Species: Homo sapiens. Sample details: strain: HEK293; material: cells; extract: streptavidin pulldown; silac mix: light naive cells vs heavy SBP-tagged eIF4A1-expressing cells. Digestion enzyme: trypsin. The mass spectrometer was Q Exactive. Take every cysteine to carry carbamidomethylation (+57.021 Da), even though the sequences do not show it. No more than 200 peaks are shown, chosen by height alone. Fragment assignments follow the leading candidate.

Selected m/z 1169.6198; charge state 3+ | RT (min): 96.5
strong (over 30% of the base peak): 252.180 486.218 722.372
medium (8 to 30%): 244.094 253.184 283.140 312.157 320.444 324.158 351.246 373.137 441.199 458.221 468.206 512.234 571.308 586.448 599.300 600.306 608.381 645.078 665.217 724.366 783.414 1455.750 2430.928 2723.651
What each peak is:
ion	m/z
y(2)	252.180
y(3)	351.246
y(6)	608.381
b(3)	244.094
b(4)	373.137
b(5)	486.218
b(6)	599.300
b(5)-H2O	468.206
a(5)	458.221
a(6)	571.308
internal-PAN	283.140
internal-PPEST	512.234
y(2) 13C	253.184
b(6) 13C	600.306
Putative IDs: {"GGEELLPPESTPIPANLSQNLEAAAATQVAVSVPK(+8)": 0.60, "other": 0.40}
Precursor neutral mass: 3505.838 Da